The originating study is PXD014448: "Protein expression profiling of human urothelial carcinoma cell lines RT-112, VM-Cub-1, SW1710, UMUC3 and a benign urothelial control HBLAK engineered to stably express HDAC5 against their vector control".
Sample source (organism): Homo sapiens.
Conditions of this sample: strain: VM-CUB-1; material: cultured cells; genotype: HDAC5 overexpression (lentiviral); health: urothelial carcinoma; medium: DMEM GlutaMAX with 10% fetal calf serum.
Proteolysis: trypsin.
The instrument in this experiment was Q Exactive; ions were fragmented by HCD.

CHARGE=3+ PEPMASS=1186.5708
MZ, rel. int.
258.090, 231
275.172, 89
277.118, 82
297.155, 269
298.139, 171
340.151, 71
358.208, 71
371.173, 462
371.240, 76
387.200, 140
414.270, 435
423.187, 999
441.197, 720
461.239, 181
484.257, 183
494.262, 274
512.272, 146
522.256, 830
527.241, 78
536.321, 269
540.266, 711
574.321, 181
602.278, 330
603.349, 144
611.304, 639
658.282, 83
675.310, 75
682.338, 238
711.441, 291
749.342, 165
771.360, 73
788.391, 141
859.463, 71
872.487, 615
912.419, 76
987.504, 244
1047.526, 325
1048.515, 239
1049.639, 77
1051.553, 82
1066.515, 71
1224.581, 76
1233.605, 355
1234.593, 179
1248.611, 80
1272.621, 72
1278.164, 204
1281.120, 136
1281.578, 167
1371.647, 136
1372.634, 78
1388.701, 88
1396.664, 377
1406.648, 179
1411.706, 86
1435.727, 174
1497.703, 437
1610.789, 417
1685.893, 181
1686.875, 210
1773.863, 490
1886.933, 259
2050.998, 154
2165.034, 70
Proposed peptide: [Gln->pyro-Glu]-QIDTVAAEWPAQTNYLYLTYWGTTHDLTFR - confident, 99%
Theoretical neutral mass: 3556.6939 Da | Precursor mass error: -0.9 ppm | Matched intensity: 52% | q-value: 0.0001 | Protein: Multifunctional protein CAD (CAD, P27708) | Position in protein: 902-931 | Species: Homo sapiens | Precursor neutral mass: 3556.691 Da | Order taken from the database: Q1-D3, E8-W9, P10-Y15, G22-T24, H25-D26, L27-R30
Ion assignments: b(4)-H2O 423.187, b(5)-H2O 522.256, b(4) 441.197, b(5) 540.266, b(6) 611.304, y(14) 1773.863, y(12) 1497.703, y(13) 1610.789, y(11) 1396.664, y(10) 1233.605, y(9) 1047.526, int. PAQ 297.155, y(4) 536.321, y(15) 1886.933, b(7) 682.338, a(5) 512.272, y(6) 788.391, y(21) 2+ 1281.120, int. PAQTNY 675.310, y(21)-NH3 2+ 1272.621, b(3) 340.151